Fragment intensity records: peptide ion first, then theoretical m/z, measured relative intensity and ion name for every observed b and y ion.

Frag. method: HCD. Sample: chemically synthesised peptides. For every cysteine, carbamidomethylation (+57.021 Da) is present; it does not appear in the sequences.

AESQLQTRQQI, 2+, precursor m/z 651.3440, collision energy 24
• (132.102 20) y1
• (201.087 360) b2
• (260.160 180) y2
• (288.119 100) b3
• (388.219 110) y3
• (416.178 200) b4
• (443.759 20) y7^2
• (457.738 20) b8^2
• (507.788 110) y8^2
• (521.767 150) b9^2
• (529.262 380) b5
• (544.320 360) y4
• (551.304 599) y9^2
• (585.797 999) b10^2
• (615.826 50) y10^2
• (645.368 719) y5
• (657.320 220) b6
• (758.368 110) b7
• (773.426 729) y6
• (886.510 440) y7
• (914.469 260) b8
• (1014.569 80) y8
• (1042.528 260) b9
• (1101.601 200) y9
• (1170.586 30) b10

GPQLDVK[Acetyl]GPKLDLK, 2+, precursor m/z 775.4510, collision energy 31
• (147.113 260) y1
• (155.081 180) b2
• (260.197 669) y2
• (283.140 549) b3
• (375.224 200) y3
• (396.224 60) b4
• (488.308 200) y4
• (511.251 220) b5
• (610.320 100) b6
• (634.385 70) y11^2
• (713.456 340) y6
• (746.940 50) y13^2
• (770.477 999) y7
• (837.446 50) b8
• (940.583 729) y8
• (1039.651 440) y9
• (1154.678 939) y10
• (1267.762 649) y11
• (1290.705 549) b12
• (1395.821 70) y12

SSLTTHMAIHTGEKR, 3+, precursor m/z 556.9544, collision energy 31
• (175.071 210) b2
• (175.119 270) y1
• (288.155 30) b3
• (295.666 40) y5^2
• (303.214 260) y2
• (364.196 180) y6^2
• (389.203 80) b4
• (489.278 180) y4
• (521.777 240) y9^2
• (540.269 90) b10^2
• (590.326 939) y5
• (627.310 30) b6
• (640.830 559) y11^2
• (683.825 90) b13^2
• (691.354 999) y12^2
• (727.385 310) y6
• (747.896 400) y13^2
• (791.412 90) y14^2
• (829.387 150) b8
• (840.469 100) y7
• (911.506 190) y8
• (942.471 110) b9
• (1042.546 130) y9

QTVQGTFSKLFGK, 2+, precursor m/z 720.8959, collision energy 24
• (147.113 266) y1
• (204.134 400) y2
• (230.114 488) b2
• (329.182 311) b3
• (351.203 377) y3
• (457.241 133) b4
• (464.287 244) y4
• (514.262 111) b5
• (556.809 222) y10^2
• (592.382 89) y5
• (606.343 688) y11^2
• (647.843 133) b12^2
• (656.867 333) y12^2
• (679.414 89) y6
• (826.482 311) y7
• (927.530 244) y8
• (984.551 999) y9
• (1090.589 200) b10
• (1112.610 688) y10
• (1211.678 511) y11
• (1237.658 200) b11

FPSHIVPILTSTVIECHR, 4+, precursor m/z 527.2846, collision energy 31
• (175.119 150) y1
• (235.113 40) b4^2
• (236.608 30) y3^2
• (245.128 40) b2
• (291.655 140) b5^2
• (301.129 20) y4^2
• (312.178 80) y2
• (341.190 120) b6^2
• (357.671 150) y5^2
• (389.716 210) b7^2
• (446.258 20) b8^2
• (457.729 110) y7^2
• (469.219 470) b4
• (472.209 300) y3
• (475.922 180) y12^3
• (501.245 230) y8^2
• (502.800 50) b9^2
• (551.769 310) y9^2
• (553.324 40) b10^2
• (582.303 500) b5
• (601.251 729) y4
• (608.311 340) y10^2
• (664.853 50) y11^2
• (681.372 599) b6
• (713.380 280) y12^2
• (714.335 999) y5
• (778.425 50) b7
• (813.404 330) y6
• (891.509 210) b8
• (914.451 220) y7
• (1001.483 240) y8
• (1004.593 40) b9
• (1102.531 220) y9
• (1215.615 130) y10

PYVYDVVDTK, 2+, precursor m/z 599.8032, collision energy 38
• (147.113 999) y1
• (248.160 260) y2
• (261.123 909) b2
• (360.192 250) b3
• (363.187 390) y3
• (462.256 280) y4
• (561.324 110) y5
• (676.351 200) y6
• (839.415 320) y7
• (938.483 330) y8
• (1101.546 200) y9

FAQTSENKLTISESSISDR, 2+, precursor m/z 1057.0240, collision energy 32
• (175.119 599) y1
• (219.113 200) b2
• (347.171 200) b3
• (377.178 300) y3
• (448.219 100) b4
• (664.326 400) y6
• (793.369 200) y7
• (880.401 999) y8
• (947.971 200) y17^2
• (993.485 699) y9
• (1019.516 200) b9
• (1094.532 999) y10
• (1120.563 200) b10
• (1207.616 899) y11
• (1449.754 200) y13

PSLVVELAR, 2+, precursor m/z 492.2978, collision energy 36
• (175.119 230) y1
• (185.092 440) b2
• (246.156 50) y2
• (298.176 260) b3
• (359.240 210) y3
• (397.245 70) b4
• (488.283 250) y4
• (587.351 809) y5
• (686.420 699) y6
• (799.504 569) y7
• (886.536 999) y8

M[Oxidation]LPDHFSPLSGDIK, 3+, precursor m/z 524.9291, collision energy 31
• (147.113 290) y1
• (260.197 739) y2
• (261.127 217) b2
• (305.636 29) b5^2
• (365.211 246) y7^2
• (375.224 14) y3
• (379.171 29) b6^2
• (422.687 29) b7^2
• (432.245 101) y4
• (471.213 58) b8^2
• (473.206 29) b4
• (519.277 420) y5
• (550.790 391) y10^2
• (608.304 116) y11^2
• (610.265 101) b5
• (632.361 174) y6
• (656.830 999) y12^2
• (713.372 116) y13^2
• (729.414 811) y7
• (757.334 14) b6
• (816.446 507) y8
• (844.366 145) b7
• (963.515 275) y9
• (1054.503 43) b9
• (1100.573 58) y10

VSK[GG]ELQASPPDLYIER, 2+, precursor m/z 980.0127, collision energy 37
• (175.119 200) y1
• (187.108 30) b2
• (304.162 90) y2
• (417.246 50) y3
• (429.246 70) b3
• (558.288 110) b4
• (580.309 120) y4
• (671.372 90) b5
• (693.393 709) y5
• (808.420 110) y6
• (905.473 130) y7
• (1002.525 999) y8
• (1089.557 589) y9
• (1160.595 639) y10
• (1288.653 340) y11
• (1401.737 270) y12
• (1530.780 170) y13

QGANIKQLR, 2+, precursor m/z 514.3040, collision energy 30
• (175.119 50) y1
• (186.087 300) b2
• (257.124 150) b3
• (288.203 50) y2
• (329.224 80) y5^2
• (371.167 70) b4
• (386.245 140) y6^2
• (421.764 200) y7^2
• (450.275 260) y8^2
• (544.357 999) y4
• (657.441 410) y5
• (771.484 450) y6
• (842.521 300) y7
• (899.542 360) y8

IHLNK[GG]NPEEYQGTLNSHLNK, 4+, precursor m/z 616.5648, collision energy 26
• (147.113 110) y1
• (251.150 360) b2
• (261.156 170) y2
• (356.690 40) y6^2
• (360.711 40) b5^2
• (364.234 130) b3
• (374.240 60) y3
• (413.233 50) y7^2
• (417.733 210) b6^2
• (425.554 40) y11^3
• (463.756 60) y8^2
• (466.259 70) b7^2
• (478.277 80) b4
• (492.267 210) y9^2
• (511.299 90) y4
• (530.780 220) b8^2
• (543.934 799) y14^3
• (556.296 120) y10^2
• (595.302 140) b9^2
• (598.331 210) y5
• (637.828 350) y11^2
• (676.833 80) b10^2
• (700.675 50) y17^3
• (702.349 380) y12^2
• (712.374 300) y6
• (720.415 170) b5
• (738.370 210) y18^3
• (740.863 70) b11^2
• (766.871 130) y13^2
• (769.373 90) b12^2
• (784.056 50) y19^3
• (815.397 999) y14^2
• (819.897 100) b13^2
• (825.458 120) y7
• (834.458 360) b6
• (872.418 100) y15^2
• (926.505 60) y8
• (983.527 230) y9
• (1111.585 50) y10

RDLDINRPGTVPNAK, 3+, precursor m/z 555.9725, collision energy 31
• (147.113 539) y1
• (218.150 340) y2
• (272.135 60) b2
• (332.193 50) y3
• (385.219 40) b3
• (429.246 310) y4
• (442.241 250) b7^2
• (500.246 380) b4
• (569.802 220) b10^2
• (583.836 330) y11^2
• (613.330 40) b5
• (619.336 989) b11^2
• (697.891 50) y13^2
• (724.884 999) b13^2
• (727.373 30) b6
• (755.405 40) y14^2
• (760.402 480) b14^2
• (783.436 130) y8